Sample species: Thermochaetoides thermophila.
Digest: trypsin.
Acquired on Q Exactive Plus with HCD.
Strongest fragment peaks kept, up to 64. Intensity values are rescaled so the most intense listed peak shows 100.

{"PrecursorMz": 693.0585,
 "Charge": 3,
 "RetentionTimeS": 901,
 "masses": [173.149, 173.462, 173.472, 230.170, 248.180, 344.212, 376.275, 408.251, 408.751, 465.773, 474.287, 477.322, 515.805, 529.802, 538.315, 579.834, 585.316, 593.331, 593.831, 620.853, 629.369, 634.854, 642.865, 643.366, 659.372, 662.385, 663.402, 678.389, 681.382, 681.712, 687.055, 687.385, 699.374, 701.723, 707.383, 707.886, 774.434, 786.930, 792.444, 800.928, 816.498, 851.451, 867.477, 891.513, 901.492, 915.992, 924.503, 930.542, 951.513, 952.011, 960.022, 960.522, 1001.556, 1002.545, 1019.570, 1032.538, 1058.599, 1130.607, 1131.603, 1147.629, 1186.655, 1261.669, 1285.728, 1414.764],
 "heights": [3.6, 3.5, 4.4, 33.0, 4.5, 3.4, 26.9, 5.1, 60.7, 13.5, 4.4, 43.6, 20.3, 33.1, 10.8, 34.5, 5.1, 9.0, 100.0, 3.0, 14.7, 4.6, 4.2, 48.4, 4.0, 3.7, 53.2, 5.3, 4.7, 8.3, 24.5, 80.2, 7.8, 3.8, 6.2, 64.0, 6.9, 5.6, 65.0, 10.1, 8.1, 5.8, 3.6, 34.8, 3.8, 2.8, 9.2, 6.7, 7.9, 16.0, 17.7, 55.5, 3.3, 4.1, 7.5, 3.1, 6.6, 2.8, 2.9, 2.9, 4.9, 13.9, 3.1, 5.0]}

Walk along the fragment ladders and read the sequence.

The neutral mass is 2076.154 Da for the 3+ precursor at m/z 693.0585.

y ions in order from the C-terminus, measured from water plus a proton (19.018):
y1 376.275: +357.257 = K(+229.16)
y2 477.322: +101.047 = T
y3 663.402: +186.080 = W
y4 792.444: +129.042 = E
y5 891.513: +99.069 = V
y6 1019.570: +128.057 = Q
y7 1147.629: +128.059 = Q
y8 1261.669: +114.040 = N
Step from the last y ion to MH+: 815.49 = an open gap

b series from the N-terminal end, starting value H+ (1.007):
b1 344.212: +343.205 = N with the terminal +229.16
b3 816.498: +472.286 = a mass that would fit D + K(+229.16)
b4 930.542: +114.044 = N
b5 1058.599: +128.057 = Q
b6 1186.655: +128.056 = Q
b7 1285.728: +99.073 = V
b8 1414.764: +129.036 = E
From: last b ion; to: whole peptide (MH+ - H2O); difference: 644.39 = an open gap

Reading, N- to C-terminus: [TMT6plex]-N<gap 472.286>NQQVEWTK[TMT6plex] (unresolved stretches are given as masses).

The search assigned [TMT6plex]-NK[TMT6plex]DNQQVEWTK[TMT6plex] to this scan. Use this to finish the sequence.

Gap 472.286 -> K[TMT6plex]D (472.285)
The whole peptide comes to 2076.157 Da, against 2076.154 measured.

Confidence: firm, 99%
Fragment ions: 230.17 [whole tag]; 344.21 [b1]; 376.28 [y1]; 408.75 [b3^2+]; 465.77 [b4^2+]; 477.32 [y2]; 529.80 [b5^2+]; 585.32 [b6-17^2+]; 593.83 [b6^2+]; 634.85 [b7-17^2+]; 643.37 [b7^2+]; 663.40 [y3]; 687.06 [precursor-18^3+]; 687.39 [precursor-17^3+]; 699.37 [b8-17^2+]; 707.89 [b8^2+]; 774.43 [y4-18]; 792.44 [y4]; 800.93 [b9^2+]; 816.50 [b3]; 851.45 [b10^2+]; 867.48 [y10^2+]; 891.51 [y5]; 930.54 [b4]; 1001.56 [y6-18]; 1002.55 [y6-17]; 1019.57 [y6]; 1058.60 [b5]; 1130.61 [y7-17]; 1131.60 [y7-17 iso1]; 1147.63 [y7]; 1186.66 [b6]; 1261.67 [y8]; 1285.73 [b7]; 1414.76 [b8]